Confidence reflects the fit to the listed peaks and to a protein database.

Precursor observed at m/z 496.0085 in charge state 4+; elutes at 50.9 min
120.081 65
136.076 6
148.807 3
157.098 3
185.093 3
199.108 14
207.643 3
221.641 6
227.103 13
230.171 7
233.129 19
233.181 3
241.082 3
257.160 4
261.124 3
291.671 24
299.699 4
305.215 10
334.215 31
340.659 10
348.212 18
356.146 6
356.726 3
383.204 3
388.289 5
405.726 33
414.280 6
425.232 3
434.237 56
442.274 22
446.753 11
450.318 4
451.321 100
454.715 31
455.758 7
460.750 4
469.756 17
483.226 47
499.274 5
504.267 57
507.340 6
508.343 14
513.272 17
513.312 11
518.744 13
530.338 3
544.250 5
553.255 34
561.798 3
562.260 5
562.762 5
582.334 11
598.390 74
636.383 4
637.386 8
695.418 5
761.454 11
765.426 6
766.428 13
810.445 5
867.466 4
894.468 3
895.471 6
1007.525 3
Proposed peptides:
1. (tmtpro)-HAS(ph)LDGASPYFK(tmtpro), probability 99%
Mods: a TMTpro tag on the N-terminus, phosphorylation on S3 and a TMTpro tag on K12
Calculated mass: 1980.0003 Da
Mass error: +2.3 ppm
Intensity explained: 73%
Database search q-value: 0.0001
Source protein: Voltage-dependent calcium channel beta subunit-associated regulatory protein (Cbarp, Q66L44)
Location: 288-299
Order not shown by the fragments: L4-D5
Assigned peaks: immonium F (120.081); immonium Y (136.076); int SP-CO (157.098); int SP (185.093); b1^2 (221.641); int PY-CO (233.129); b2^2 (257.160); int PY (261.124); b3-H3PO4^2 (291.671); y2^2 (299.699); cleaved tag (305.215); b3^2 (340.659); b4-H3PO4^2 (348.212); b5-H3PO4^2 (405.726); a1 (414.280); b6-H3PO4^2 (434.237); b1 (442.274); y1 (451.321); b5^2 (454.715); b7-H3PO4^2 (469.756); b6^2 (483.226); b8-H3PO4^2 (513.272); b2 (513.312); b7^2 (518.744); b8-H2O^2 (553.255); b9-H3PO4^2 (561.798); b8^2 (562.260); b8^2 13C (562.762); b3-H3PO4 (582.334); y2 (598.390); b4-H3PO4 (695.418); y3 (761.454); b5-H3PO4 (810.445); b6-H3PO4 (867.466)

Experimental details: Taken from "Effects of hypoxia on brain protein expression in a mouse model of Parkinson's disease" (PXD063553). The sample was obtained from Mus musculus. Substantia nigra lysed in urea/SDS EPPS buffer, reduced, alkylated, SP3 cleanup, Lys-C/trypsin digestion, TMTpro labelling and pooling; Fe-NTA phosphopeptide enrichment, flow-through for total proteome with basic reversed-phase fractionation; Orbitrap Fusion Lumos/Eclipse LC-MS/MS. Conditions of this sample: strain: C57BL/6J; material: substantia nigra; extract: phosphopeptide enrichment (Fe-NTA); method: TMTpro multiplex, Orbitrap LC-MS/MS; mixed conditions: alpha-synuclein monomer or preformed fibril injection, normoxia (21% oxygen) or hypoxia (11% oxygen). Proteolysis was carried out with trypsin. Fragmentation type: HCD.